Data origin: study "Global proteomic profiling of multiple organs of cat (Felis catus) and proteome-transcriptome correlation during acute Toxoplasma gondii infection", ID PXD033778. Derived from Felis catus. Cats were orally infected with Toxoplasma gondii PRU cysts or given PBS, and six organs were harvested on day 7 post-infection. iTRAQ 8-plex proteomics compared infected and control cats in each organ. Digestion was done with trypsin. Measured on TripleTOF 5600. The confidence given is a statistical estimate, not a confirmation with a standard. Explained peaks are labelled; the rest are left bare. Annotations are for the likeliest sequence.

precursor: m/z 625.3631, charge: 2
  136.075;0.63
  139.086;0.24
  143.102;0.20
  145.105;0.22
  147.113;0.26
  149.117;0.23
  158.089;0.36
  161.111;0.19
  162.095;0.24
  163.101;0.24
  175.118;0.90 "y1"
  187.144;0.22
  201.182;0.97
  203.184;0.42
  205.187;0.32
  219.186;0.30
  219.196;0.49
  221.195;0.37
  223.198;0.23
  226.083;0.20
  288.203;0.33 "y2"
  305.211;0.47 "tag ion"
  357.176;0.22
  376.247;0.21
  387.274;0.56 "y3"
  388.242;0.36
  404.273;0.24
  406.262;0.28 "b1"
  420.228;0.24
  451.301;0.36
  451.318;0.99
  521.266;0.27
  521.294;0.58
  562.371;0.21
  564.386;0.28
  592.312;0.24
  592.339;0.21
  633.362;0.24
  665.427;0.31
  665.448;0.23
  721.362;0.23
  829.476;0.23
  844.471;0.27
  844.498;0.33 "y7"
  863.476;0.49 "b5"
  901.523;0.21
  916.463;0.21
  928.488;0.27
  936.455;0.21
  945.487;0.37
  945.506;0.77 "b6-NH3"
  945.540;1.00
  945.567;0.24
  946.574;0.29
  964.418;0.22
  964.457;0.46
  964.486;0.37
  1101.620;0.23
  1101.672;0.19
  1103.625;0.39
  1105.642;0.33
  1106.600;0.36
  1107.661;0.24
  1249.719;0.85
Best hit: [+304.2054]-TTIQDVLR
Reliability: probable
Modified residues: an iTRAQ 8-plex tag on the N-terminus
Calculated monoisotopic mass: 1248.7345 Da
Protein: AP-2 complex subunit alpha (AP2A2, A0ABI7W4J1)
Organism: Felis catus